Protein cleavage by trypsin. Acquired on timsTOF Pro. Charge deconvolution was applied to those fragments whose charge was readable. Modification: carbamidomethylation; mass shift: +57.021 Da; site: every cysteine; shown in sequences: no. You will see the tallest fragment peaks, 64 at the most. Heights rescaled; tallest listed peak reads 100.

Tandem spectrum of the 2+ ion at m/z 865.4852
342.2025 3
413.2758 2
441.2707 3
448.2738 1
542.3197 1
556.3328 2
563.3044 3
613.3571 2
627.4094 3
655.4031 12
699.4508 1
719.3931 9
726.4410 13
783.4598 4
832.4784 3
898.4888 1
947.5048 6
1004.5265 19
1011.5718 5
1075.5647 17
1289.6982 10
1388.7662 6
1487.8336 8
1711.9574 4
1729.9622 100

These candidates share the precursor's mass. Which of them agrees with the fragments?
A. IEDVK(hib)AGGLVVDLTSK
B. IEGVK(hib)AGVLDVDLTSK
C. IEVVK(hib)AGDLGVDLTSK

Answer: C

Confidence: 90%
What each peak is: y4+ 448.2738; y5+ +D 563.3044; y7+ +GV 719.3931; y8+ +L 832.4784; y9+ +D 947.5048; y10+ +G 1004.5265; y11+ +A 1075.5647; y12+ +K(hib) 1289.6982; y13+ +V 1388.7662; y14+ +V 1487.8336; b3+ +IEV 342.2025; b4+ +V 441.2707; b5+ +K(hib) 655.4031; b6+ +A 726.4410; b7+ +G 783.4598; b8+ +D 898.4888; b9+ +L 1011.5718; a4+ 413.2758; a5+ 627.4094; precursor+ 1729.9622; internal EVVK(hib) 542.3197